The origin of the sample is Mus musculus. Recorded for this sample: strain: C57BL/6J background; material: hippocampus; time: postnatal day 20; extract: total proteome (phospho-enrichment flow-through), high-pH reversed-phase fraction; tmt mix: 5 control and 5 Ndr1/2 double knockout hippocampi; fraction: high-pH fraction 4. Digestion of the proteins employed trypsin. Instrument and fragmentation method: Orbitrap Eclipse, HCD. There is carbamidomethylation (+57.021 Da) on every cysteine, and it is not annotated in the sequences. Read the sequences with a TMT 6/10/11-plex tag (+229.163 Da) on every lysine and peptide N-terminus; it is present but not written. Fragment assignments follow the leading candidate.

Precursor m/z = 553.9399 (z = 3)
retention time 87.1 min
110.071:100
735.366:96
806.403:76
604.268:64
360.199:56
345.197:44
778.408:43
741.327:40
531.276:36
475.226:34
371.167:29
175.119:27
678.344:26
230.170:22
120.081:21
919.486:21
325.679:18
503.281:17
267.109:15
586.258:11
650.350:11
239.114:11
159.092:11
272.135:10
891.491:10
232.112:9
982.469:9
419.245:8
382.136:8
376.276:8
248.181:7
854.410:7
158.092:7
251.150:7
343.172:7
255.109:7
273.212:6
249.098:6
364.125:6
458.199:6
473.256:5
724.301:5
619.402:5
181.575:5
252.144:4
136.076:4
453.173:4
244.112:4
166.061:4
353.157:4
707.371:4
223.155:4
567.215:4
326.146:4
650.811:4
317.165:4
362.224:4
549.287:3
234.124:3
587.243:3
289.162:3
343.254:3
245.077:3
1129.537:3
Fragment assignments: 175.12 -> y1 | 289.16 -> y2 | 360.20 -> y3 | 475.23 -> y4 | 604.27 -> y5 | 741.33 -> y6 | 371.17 -> y6++ | 854.41 -> y7 | 982.47 -> y9 | 1129.54 -> y10 | 345.20 -> b1 | 531.28 -> b2 | 678.34 -> b3 | 735.37 -> b4 | 806.40 -> b5 | 919.49 -> b6 | 650.81 -> b9++ | 158.09 -> y1-NH3 | 272.14 -> y2-NH3 | 343.17 -> y3-NH3 | 458.20 -> y4-NH3 | 586.26 -> y5-H2O | 587.24 -> y5-NH3 | 724.30 -> y6-NH3 | 503.28 -> a2 | 650.35 -> a3 | 707.37 -> a4 | 778.41 -> a5 | 891.49 -> a6 | 223.16 -> int(LH-CO) | 239.11 -> int(HE-CO) | 245.08 -> int(ED) | 249.10 -> int(HE-H2O) | 251.15 -> int(LH) | 267.11 -> int(HE) | 364.13 -> int(HED-H2O) | 382.14 -> int(HED) | 453.17 -> int(HEDA) | 110.07 -> H immonium | 120.08 -> F immonium | 159.09 -> W immonium | 230.17 -> whole tag
Assignment: DWFGALHEDANR
Conf.: 99%
Formula: C71[13C]4H107N20[15N]O22
Theoretical neutral mass: 1658.8004 Da
Error: -1.5 ppm
Intensity explained: 88%
Stretches of unproven order: none